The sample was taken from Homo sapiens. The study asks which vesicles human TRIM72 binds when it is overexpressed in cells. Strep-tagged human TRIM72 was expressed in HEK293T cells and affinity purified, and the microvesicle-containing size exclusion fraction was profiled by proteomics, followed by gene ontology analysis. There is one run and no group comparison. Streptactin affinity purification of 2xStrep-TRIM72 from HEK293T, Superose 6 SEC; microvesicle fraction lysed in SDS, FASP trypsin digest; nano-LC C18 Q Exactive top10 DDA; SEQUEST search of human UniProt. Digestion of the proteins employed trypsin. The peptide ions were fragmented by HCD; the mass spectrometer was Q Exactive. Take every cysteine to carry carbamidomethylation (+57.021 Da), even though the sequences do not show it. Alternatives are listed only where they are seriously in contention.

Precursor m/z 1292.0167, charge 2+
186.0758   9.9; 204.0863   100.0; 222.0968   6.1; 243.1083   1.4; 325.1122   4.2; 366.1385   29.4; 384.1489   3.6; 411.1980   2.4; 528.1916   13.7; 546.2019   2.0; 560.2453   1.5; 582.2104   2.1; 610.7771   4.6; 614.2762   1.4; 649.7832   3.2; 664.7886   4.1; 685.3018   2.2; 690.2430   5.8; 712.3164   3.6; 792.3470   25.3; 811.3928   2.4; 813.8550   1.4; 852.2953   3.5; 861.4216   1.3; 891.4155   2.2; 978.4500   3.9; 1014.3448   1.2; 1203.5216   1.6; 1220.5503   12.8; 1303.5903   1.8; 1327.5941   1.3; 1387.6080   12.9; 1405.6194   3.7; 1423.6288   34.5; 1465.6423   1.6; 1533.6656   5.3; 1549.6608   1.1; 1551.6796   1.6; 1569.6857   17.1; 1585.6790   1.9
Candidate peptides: {"N[Glycan:HexNAc2Hex5Fuc1]QSVPLSCCR": "90%"}
Modified residues: an N-glycan of composition HexNAc2Hex5Fuc1 on N1; Theoretical neutral mass: 2582.0246 Da; Protein: Tetraspanin-3 (TSPAN3, O60637); Taxon: Homo sapiens; Measured neutral mass: 2582.019 Da; Residues whose order the peaks leave open: N1-Q2, P5-L6, S7-R10
Fragment ions: {"186.0758": "oxonium HexNAc-H2O", "204.0863": "oxonium HexNAc", "243.1083": "b2", "366.1385": "oxonium HexHexNAc", "411.1980": "b4-H2O", "528.1916": "oxonium Hex2HexNAc", "582.2104": "y4", "610.7771": "Y0^2", "712.3164": "Y1^2", "792.3470": "y6", "813.8550": "Y2^2", "891.4155": "y7", "978.4500": "y8", "1220.5503": "Y0", "1423.6288": "Y1", "1569.6857": "Y1+Fuc"}